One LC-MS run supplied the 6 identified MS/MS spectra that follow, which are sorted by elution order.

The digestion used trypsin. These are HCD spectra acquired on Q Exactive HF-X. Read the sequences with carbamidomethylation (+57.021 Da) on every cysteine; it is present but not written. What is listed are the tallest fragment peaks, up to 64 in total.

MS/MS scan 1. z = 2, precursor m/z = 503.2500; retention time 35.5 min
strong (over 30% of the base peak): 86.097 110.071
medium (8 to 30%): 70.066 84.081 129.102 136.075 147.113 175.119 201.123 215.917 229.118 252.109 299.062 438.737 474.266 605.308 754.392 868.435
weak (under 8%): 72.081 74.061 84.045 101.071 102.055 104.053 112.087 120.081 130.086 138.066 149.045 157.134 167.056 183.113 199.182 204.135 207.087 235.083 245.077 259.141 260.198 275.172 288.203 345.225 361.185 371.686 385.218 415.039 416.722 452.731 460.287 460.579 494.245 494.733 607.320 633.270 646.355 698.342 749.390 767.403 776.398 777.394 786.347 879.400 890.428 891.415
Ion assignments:
175.119 y1 +R
607.320 y5
754.392 y6 +F
868.435 y7 +N
252.109 b2 +HN
259.141 y2-NH3
235.083 b2-NH3
494.245 precursor-H2O²⁺
494.733 precursor-NH3²⁺
72.081 immonium V
74.061 immonium T
104.053 immonium M
110.071 immonium H
112.087 immonium R-NH3
120.081 immonium F
Best candidate: HNFTVMTR
Est. probability: 0.95
Could also be: none

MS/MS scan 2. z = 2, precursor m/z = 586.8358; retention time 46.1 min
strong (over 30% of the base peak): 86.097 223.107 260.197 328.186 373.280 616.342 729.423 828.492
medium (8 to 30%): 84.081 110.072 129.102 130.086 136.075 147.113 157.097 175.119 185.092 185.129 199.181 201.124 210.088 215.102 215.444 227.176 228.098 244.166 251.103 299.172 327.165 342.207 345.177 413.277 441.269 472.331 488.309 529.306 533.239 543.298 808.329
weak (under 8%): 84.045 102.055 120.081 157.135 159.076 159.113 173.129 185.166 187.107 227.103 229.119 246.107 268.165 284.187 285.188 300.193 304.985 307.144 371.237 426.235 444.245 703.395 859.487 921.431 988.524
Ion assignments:
175.119 y1 +R
371.237 y3 +PV
529.306 y5 +GT
616.342 y6 +S
729.423 y7 +I
828.492 y8 +V
159.076 b2 +AS
246.107 b3 +S
345.177 b4 +V
444.245 b5 +V
228.098 b3-H2O
327.165 b4-H2O
426.235 b5-H2O
300.193 internal VIS
86.097 immonium L/I
Best candidate: ASSVVISGTPVR
Est. probability: 0.99
Could also be: none

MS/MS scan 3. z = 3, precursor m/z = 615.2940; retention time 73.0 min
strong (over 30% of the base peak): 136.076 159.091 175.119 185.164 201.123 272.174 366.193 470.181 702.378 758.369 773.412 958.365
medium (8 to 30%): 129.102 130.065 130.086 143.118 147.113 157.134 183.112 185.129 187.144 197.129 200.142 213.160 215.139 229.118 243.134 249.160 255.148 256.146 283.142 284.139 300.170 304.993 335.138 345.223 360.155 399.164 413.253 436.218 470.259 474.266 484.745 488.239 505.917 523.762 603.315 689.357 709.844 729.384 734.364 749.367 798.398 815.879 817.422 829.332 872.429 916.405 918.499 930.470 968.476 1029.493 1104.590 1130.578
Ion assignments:
175.119 y1 +R
345.223 y3 +AV
474.266 y4 +E
603.315 y5 +E
702.378 y6 +V
773.412 y7 +A
1130.578 y10 +DEI
470.181 b4
829.332 b7 +PFD
958.365 b8 +E
360.155 internal PFD
Best candidate: HSMNPFDEIAVEEAVR
Est. probability: 0.99
Could also be: none

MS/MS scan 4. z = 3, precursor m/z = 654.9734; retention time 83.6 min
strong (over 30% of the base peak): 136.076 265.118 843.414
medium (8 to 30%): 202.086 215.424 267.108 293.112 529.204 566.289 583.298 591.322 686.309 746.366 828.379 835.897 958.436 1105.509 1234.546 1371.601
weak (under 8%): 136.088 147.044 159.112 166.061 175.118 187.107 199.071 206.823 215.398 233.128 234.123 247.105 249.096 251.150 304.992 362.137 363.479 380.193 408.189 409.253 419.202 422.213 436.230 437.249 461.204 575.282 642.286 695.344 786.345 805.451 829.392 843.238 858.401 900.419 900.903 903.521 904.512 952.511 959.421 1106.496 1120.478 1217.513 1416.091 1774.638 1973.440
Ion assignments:
175.118 y1 +R
436.230 y3 +NF
583.298 y4 +F
746.366 y5 +Y
843.414 y6 +P
422.213 y6²⁺
958.436 y7 +D
1105.509 y8 +F
1234.546 y9 +E
1371.601 y10 +H
686.309 y10²⁺
835.897 y13²⁺ +SVI
900.419 y14²⁺ +E
293.112 b2 +YE
858.401 b7
1120.478 b9 +FD
419.202 y3-NH3
1217.513 y9-NH3
362.137 b3-H2O
461.204 b4-H2O
265.118 a2
159.112 internal SV-CO
187.107 internal SV
249.096 internal HE-H2O
251.150 internal IH
267.108 internal HE
380.193 internal IHE
408.189 internal PYF
437.249 internal SVIH
529.204 internal HEFD
136.076 immonium Y
Best candidate: YESVIHEFDPYFNFR
Est. probability: 0.99
Could also be: none

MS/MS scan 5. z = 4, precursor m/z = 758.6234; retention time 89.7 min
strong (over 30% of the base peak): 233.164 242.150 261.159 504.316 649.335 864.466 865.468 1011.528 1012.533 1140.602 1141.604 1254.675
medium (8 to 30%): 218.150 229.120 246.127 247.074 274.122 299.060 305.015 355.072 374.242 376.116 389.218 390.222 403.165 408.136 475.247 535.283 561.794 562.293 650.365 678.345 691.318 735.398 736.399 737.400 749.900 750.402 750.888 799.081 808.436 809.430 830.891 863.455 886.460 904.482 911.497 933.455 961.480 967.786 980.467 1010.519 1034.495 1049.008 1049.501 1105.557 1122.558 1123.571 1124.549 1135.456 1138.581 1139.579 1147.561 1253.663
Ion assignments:
218.150 y2 +AK
475.247 y4 +EQ
691.318 y6 +TD
933.455 y8 +EL
1034.495 y9 +T
678.345 y12²⁺ +AHL
980.467 y17²⁺
1049.008 y18²⁺ +H
1105.557 y19²⁺ +L
247.074 b2 +MD
376.116 b3 +E
229.120 y4-H2O²⁺
1049.501 y18²⁺ M+1
Best candidate: MDEYVALLHLQTFDAHLTELTDEQAK
Est. probability: 0.90
Could also be: none

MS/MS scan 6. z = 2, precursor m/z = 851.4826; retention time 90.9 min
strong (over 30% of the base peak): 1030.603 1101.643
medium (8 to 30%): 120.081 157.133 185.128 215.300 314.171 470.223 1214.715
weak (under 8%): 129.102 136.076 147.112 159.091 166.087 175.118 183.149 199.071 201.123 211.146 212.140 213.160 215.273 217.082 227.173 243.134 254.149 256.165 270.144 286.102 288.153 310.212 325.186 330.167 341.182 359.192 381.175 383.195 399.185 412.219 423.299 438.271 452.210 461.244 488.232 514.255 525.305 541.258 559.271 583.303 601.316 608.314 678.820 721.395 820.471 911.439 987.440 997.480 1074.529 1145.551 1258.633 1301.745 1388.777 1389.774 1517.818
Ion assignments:
175.118 y1 +R
461.244 y4 +ATN
608.314 y5 +F
721.395 y6 +I
820.471 y7 +V
1030.603 y9 +PI
1101.643 y10 +A
1214.715 y11 +L
1301.745 y12 +S
1388.777 y13 +S
1517.818 y14 +E
185.128 b2 +AL
314.171 b3 +E
488.232 b5 +SS
601.316 b6 +L
383.195 b4-H2O
470.223 b5-H2O
583.303 b6-H2O
157.133 a2
199.071 internal ES-H2O
201.123 internal SL
213.160 internal IV
217.082 internal ES
243.134 internal LE
270.144 internal SSL-H2O
288.153 internal SSL
310.212 internal PIV
359.192 internal SSLA
120.081 immonium F
1389.774 y13 M+1
Best candidate: ALESSLAPIVIFATNR
Est. probability: 0.99
Could also be: none